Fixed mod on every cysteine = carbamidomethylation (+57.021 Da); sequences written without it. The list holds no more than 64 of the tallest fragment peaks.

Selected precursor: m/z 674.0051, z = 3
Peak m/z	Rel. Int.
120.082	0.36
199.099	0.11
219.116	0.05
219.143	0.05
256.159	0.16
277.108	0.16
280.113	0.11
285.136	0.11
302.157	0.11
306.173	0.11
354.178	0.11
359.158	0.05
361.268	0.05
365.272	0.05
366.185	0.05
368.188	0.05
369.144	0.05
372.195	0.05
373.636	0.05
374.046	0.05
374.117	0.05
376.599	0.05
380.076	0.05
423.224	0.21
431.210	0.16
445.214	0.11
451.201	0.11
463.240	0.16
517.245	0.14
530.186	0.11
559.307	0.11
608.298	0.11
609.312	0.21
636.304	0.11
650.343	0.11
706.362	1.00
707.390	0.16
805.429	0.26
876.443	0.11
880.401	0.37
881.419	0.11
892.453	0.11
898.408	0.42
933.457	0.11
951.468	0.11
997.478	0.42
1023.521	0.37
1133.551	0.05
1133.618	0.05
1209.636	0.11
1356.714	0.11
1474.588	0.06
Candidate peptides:
- KIDCFFSVFAVPWFEK	99%
Calculated mass: 2018.9964 Da
Error: -1.5 ppm
Explained intensity: 57%
Cleavages seen: 9 of 15
Measured neutral mass: 2018.993 Da
Stretches of unproven order: K1-C4, F9-A10, F14-K16
Fragment annotation: 423.224 = y3, 609.312 = y4, 706.362 = y5, 805.429 = y6, 1023.521 = y8, 1209.636 = y10, 1356.714 = y11, 517.245 = b4, 898.408 = b7, 997.478 = b8, 608.298 = b10 2+, 881.419 = y14-NH3 2+, 880.401 = b7-H2O, 431.210 = int. PWF, 120.082 = imm. F

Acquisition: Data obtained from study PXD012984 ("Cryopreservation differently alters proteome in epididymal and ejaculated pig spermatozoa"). Taxonomy: Sus scrofa domesticus. Conditions of this sample: material: spermatozoa. Proteins were subjected to digestion with trypsin. MS/MS acquired on TripleTOF 5600.